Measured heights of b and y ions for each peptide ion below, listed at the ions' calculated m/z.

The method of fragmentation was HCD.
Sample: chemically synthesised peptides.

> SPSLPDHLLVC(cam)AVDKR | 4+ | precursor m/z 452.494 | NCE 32
(152.111 | 7) (y2++)
(175.119 | 21) (y1)
(185.092 | 39) (b2)
(209.624 | 2) (y3++)
(259.158 | 9) (y4++)
(272.124 | 5) (b3)
(294.677 | 4) (y5++)
(303.214 | 100) (y2)
(367.677 | 2) (b7++)
(374.692 | 19) (y6++)
(385.208 | 3) (b4)
(404.229 | 14) (y10+++)
(418.241 | 37) (y3)
(424.219 | 21) (b8++)
(424.226 | 21) (y7++)
(442.571 | 2) (y11+++)
(474.922 | 52) (y12+++)
(480.761 | 20) (b9++)
(480.768 | 20) (y8++)
(512.617 | 6) (y13+++)
(517.309 | 23) (y4)
(530.295 | 4) (b10++)
(537.310 | 13) (y9++)
(541.628 | 2) (y14+++)
(544.952 | 2) (b15+++)
(573.979 | 1) (y15+++)
(588.346 | 38) (y5)
(597.288 | 2) (b6)
(605.840 | 24) (y10++)
(663.353 | 15) (y11++)
(711.880 | 64) (y12++)
(734.347 | 2) (b7)
(748.377 | 52) (y6)
(768.422 | 2) (y13++)
(811.938 | 1) (y14++)
(816.924 | 1) (b15++)
(847.431 | 31) (b8)
(847.445 | 31) (y7)
(960.515 | 28) (b9)
(960.530 | 28) (y8)
(1059.583 | 2) (b10)
(1073.614 | 9) (y9)
(1210.672 | 1) (y10)

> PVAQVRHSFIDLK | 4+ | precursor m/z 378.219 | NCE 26
(147.113 | 39) (y1)
(197.128 | 13) (b2)
(244.658 | 3) (y4++)
(260.197 | 100) (y2)
(263.489 | 4) (b7+++)
(268.166 | 3) (b3)
(292.500 | 10) (b8+++)
(318.192 | 1) (y5++)
(339.194 | 1) (y8+++)
(341.523 | 7) (b9+++)
(361.708 | 1) (y6++)
(375.224 | 29) (y3)
(379.217 | 1) (b10+++)
(394.730 | 31) (b7++)
(396.224 | 3) (b4)
(417.560 | 69) (b11+++)
(430.237 | 1) (y7++)
(438.246 | 53) (b8++)
(438.582 | 13) (y11+++)
(471.605 | 12) (y12+++)
(488.308 | 32) (y4)
(511.780 | 49) (b9++)
(557.822 | 5) (y9++)
(568.322 | 8) (b10++)
(621.851 | 10) (y10++)
(625.836 | 23) (b11++)
(635.376 | 7) (y5)
(651.394 | 8) (b6)
(657.370 | 15) (y11++)
(722.408 | 1) (y6)
(788.453 | 1) (b7)
(875.485 | 2) (b8)

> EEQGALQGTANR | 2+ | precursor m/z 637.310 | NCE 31
(175.119 | 9) (y1)
(259.092 | 10) (b2)
(289.162 | 7) (y2)
(360.199 | 15) (y3)
(380.209 | 5) (y7++)
(387.151 | 11) (b3)
(461.247 | 6) (y4)
(508.268 | 15) (y10++)
(515.210 | 8) (b5)
(518.268 | 100) (y5)
(628.294 | 20) (b6)
(646.327 | 83) (y6)
(759.411 | 75) (y7)
(830.448 | 22) (y8)
(887.469 | 74) (y9)
(1015.528 | 22) (y10)

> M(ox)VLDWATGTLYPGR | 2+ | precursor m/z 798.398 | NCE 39
(175.119 | 47) (y1)
(232.140 | 5) (y2)
(247.111 | 66) (b2)
(329.193 | 100) (y3)
(360.195 | 44) (b3)
(475.222 | 29) (b4)
(492.257 | 36) (y4)
(605.341 | 11) (y5)
(706.388 | 9) (y6)
(763.410 | 37) (y7)
(864.457 | 57) (y8)
(935.495 | 61) (y9)
(1104.539 | 3) (b10)
(1121.574 | 58) (y10)
(1236.601 | 34) (y11)
(1349.685 | 23) (y12)

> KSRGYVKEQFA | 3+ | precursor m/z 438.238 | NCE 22
(186.621 | 1) (b3++)
(215.132 | 1) (b4++)
(237.123 | 54) (y2)
(296.664 | 4) (b5++)
(346.198 | 14) (b6++)
(365.182 | 2) (y3)
(410.245 | 9) (b7++)
(474.767 | 19) (b8++)
(538.796 | 50) (b9++)
(549.291 | 3) (y9++)
(592.320 | 2) (b5)
(592.807 | 100) (y10++)
(612.330 | 44) (b10++)
(622.320 | 9) (y5)
(691.389 | 3) (b6)
(721.388 | 2) (y6)
(941.473 | 1) (y8)